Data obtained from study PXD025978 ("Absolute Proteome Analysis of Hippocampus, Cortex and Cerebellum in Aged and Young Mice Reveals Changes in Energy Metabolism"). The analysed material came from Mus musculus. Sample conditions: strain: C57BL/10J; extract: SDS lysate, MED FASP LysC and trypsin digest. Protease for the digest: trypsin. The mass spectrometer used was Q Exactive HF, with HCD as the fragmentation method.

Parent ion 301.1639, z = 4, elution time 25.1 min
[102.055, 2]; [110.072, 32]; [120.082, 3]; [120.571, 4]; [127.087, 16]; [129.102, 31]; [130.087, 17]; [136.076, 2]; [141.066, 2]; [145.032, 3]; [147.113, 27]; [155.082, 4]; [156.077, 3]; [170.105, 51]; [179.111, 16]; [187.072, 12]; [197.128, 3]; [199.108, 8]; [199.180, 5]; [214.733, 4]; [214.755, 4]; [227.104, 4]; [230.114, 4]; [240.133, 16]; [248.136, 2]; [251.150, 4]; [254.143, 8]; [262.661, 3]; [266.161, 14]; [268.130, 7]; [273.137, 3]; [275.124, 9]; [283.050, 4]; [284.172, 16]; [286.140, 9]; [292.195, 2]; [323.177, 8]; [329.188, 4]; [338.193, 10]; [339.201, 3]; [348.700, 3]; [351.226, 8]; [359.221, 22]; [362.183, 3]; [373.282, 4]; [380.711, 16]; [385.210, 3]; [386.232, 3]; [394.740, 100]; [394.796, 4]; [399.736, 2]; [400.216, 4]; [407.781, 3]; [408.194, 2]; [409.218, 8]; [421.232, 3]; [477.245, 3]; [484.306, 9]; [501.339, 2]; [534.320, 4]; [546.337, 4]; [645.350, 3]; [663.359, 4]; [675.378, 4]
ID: EGVVGPELHHK
ID confidence: secure, 99%
PTMs: none
Calculated mass: 1200.6251 Da
Precursor error: +1.1 ppm
Explained intensity: 39%
Protein's organism: Mus musculus
Measured neutral mass: 1200.626 Da
Order not shown by the fragments: E1-G2
Annotated peaks: a1 (102.055); imm(H) (110.072); y1-H2O (129.102); y1-NH3 (130.087); y1 (147.113); b2 (187.072); y6^3 (254.143); y2-H2O (266.161); b3-H2O (268.130); y2 (284.172); b3 (286.140); y5-H2O^2 (323.177); y9^3 (339.201); y6^2 (380.711); b4 (385.210); y7-H2O^2 (400.216); y7^2 (409.218); y3 (421.232); int. PELH (477.245); y4 (534.320); y5-H2O (645.350); y5 (663.359)